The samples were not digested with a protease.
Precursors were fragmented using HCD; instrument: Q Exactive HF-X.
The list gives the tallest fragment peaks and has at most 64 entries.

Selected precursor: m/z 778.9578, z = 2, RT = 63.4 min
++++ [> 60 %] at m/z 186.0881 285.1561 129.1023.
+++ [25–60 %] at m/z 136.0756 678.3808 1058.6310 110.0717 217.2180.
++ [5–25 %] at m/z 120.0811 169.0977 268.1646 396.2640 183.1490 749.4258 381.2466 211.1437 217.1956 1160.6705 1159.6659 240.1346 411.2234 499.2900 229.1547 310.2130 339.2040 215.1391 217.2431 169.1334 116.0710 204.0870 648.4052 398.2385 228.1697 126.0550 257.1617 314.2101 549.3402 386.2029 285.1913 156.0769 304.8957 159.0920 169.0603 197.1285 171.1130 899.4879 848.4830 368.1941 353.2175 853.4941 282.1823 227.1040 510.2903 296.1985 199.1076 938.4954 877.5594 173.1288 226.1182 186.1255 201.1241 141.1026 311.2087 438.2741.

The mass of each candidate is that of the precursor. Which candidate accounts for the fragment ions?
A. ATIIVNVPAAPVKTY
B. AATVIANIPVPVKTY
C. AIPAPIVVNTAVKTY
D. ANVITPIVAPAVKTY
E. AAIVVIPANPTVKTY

Answer: D
The b and y ions that match come to 4 for A, 2 for B, 4 for C, 11 for D and 2 for E.

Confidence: confident
Marked peaks: 136.0756: immonium Y, 141.1026: internal AP-28, 169.0603: b2-17, 169.0977: internal AP, 171.1130: internal VA, 183.1490: internal PI-28, 186.0881: b2, 197.1285: internal IT-18, 199.1076: internal TP, 211.1437: internal PI, 215.1391: internal IT, 228.1697: internal VK, 240.1346: internal APA, 257.1617: a3, 268.1646: internal VAP, 285.1561: b3, 310.2130: internal PIV, 339.2040: internal VAPA, 381.2466: internal PIVA, 398.2385: b4, 411.2234: y3, 499.2900: b5, 510.2903: y4, 549.3402: internal PIVAPA, 678.3808: y6, 749.4258: y7, 848.4830: y8, 1058.6310: y10, 1159.6659: y11, 1160.6705: y11 M+1